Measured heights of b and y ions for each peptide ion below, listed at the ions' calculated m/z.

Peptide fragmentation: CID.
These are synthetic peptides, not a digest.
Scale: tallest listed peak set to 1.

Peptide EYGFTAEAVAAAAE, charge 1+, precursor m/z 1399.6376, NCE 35
<602.314, 0.02> y7
<798.330, 0.03> b7
<802.394, 0.01> y9
<869.368, 0.05> b8
<968.436, 0.26> b9
<1039.473, 0.34> b10
<1107.532, 0.01> y12
<1110.510, 0.58> b11
<1181.547, 1.00> b12
<1252.584, 0.95> b13

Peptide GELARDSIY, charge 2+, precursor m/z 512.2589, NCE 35
<182.081, 0.24> y1
<187.071, 0.02> b2
<295.165, 0.03> y2
<300.155, 0.03> b3
<371.193, 0.02> b4
<419.227, 0.12> y7++
<421.722, 0.20> b8++
<483.748, 0.01> y8++
<497.224, 0.04> y4
<527.294, 0.03> b5
<653.325, 0.04> y5
<724.362, 0.08> y6
<729.353, 0.06> b7
<837.446, 0.07> y7
<842.437, 1.00> b8

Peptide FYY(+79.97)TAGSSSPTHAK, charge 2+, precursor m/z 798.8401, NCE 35
<311.139, 0.12> b2
<355.209, 0.06> y3
<407.706, 0.11> y8++
<456.257, 0.04> y4
<471.736, 0.03> y10++
<553.309, 0.43> y5
<554.169, 0.84> b3
<640.341, 0.35> y6
<643.774, 0.48> y12++
<655.216, 0.20> b4
<690.269, 0.05> b12++
<725.306, 0.24> y13++
<726.253, 0.27> b5
<727.373, 0.52> y7
<783.275, 0.17> b6
<814.405, 0.30> y8
<870.307, 0.14> b7
<871.427, 1.00> y9
<942.464, 0.41> y10
<957.339, 0.05> b8
<1043.512, 0.76> y11
<1044.371, 0.41> b9
<1141.424, 0.01> b10
<1286.541, 0.24> y12
<1379.530, 0.10> b12
<1450.568, 0.09> b13

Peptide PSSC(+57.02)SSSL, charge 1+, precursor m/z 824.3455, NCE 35
<272.124, 0.14> b3
<306.166, 0.12> y3
<393.198, 0.27> y4
<432.155, 0.55> b4
<519.187, 0.80> b5
<553.229, 0.59> y5
<606.219, 0.63> b6
<640.261, 1.00> y6
<693.251, 0.73> b7
<727.293, 0.16> y7

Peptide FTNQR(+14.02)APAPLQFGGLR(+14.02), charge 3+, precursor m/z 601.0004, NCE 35
<189.135, 0.02> y1
<249.123, 0.03> b2
<282.169, 0.01> y5++
<302.219, 0.01> y2
<346.198, 0.04> y6++
<359.240, 0.06> y3
<366.693, 0.03> b6++
<415.219, 0.04> b7++
<416.262, 0.33> y4
<451.266, 1.00> y8++
<491.225, 0.03> b4
<499.264, 0.12> b9++
<535.311, 0.21> y10++
<555.806, 0.31> b10++
<563.330, 0.53> y5
<570.830, 0.03> y11++
<619.836, 0.50> b11++
<655.888, 0.06> y12++
<661.342, 0.02> b5
<691.389, 0.44> y6
<693.370, 0.41> b12++
<719.917, 0.04> y13++
<721.881, 0.07> b13++
<732.379, 0.11> b6
<776.939, 0.32> y14++
<804.473, 0.07> y7
<806.933, 0.03> b15++
<827.463, 0.06> y15++
<900.469, 0.53> b8
<901.525, 0.58> y8
<972.562, 0.02> y9
<1069.615, 0.03> y10
<1110.605, 0.05> b10

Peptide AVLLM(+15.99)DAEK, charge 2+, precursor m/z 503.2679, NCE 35
<171.113, 0.17> b2
<276.155, 0.03> y2
<284.197, 0.18> b3
<347.193, 0.02> y3
<397.281, 0.09> b4
<418.215, 1.00> y7++
<462.219, 0.06> y4
<467.749, 0.03> y8++
<544.316, 0.04> b5
<609.255, 0.27> y5
<659.343, 0.01> b6
<722.339, 0.42> y6
<730.380, 0.04> b7
<835.423, 0.79> y7
<859.423, 0.08> b8

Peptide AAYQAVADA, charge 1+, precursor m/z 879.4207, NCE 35
<306.145, 0.01> b3
<434.203, 0.05> b4
<446.225, 0.02> y5
<505.241, 0.20> b5
<574.283, 0.07> y6
<604.309, 0.78> b6
<675.346, 0.84> b7
<737.346, 0.07> y7
<790.373, 1.00> b8

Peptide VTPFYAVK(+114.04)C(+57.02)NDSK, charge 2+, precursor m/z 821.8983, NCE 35
<463.215, 0.01> y4
<590.795, 0.02> b9++
<599.780, 0.02> y9++
<608.308, 0.02> b5
<623.245, 0.09> y5
<679.345, 0.03> b6
<721.840, 1.00> y11++
<772.364, 0.05> y12++
<778.413, 0.05> b7
<865.383, 0.12> y6
<964.452, 0.07> y7
<1020.551, 0.04> b8
<1035.489, 0.09> y8
<1180.582, 0.01> b9
<1198.552, 0.05> y9
<1409.652, 0.03> b11
<1442.673, 0.02> y11

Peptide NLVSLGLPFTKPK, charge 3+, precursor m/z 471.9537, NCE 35
<228.134, 0.07> b2
<327.203, 0.03> b3
<359.218, 0.07> y6++
<415.760, 0.01> y7++
<444.271, 0.06> y8++
<500.813, 0.01> y9++
<544.329, 0.13> y10++
<593.863, 1.00> y11++
<650.405, 0.03> y12++
<717.429, 0.02> y6

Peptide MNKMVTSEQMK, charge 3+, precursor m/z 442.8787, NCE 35
<147.113, 0.02> y1
<246.091, 0.04> b2
<278.153, 0.01> y2
<302.651, 0.06> b5++
<311.647, 0.07> y5++
<353.175, 0.12> b6++
<362.171, 0.20> y6++
<374.186, 0.03> b3
<396.691, 0.01> b7++
<406.212, 0.05> y3
<411.705, 0.03> y7++
<505.226, 0.04> b4
<525.241, 0.02> b9++
<535.254, 0.08> y4
<541.273, 0.13> y9++
<590.762, 0.05> b10++
<598.294, 1.00> y10++
<604.295, 0.14> b5
<622.286, 0.29> y5
<705.342, 0.03> b6
<723.334, 0.19> y6
<822.403, 0.02> y7
<953.443, 0.02> y8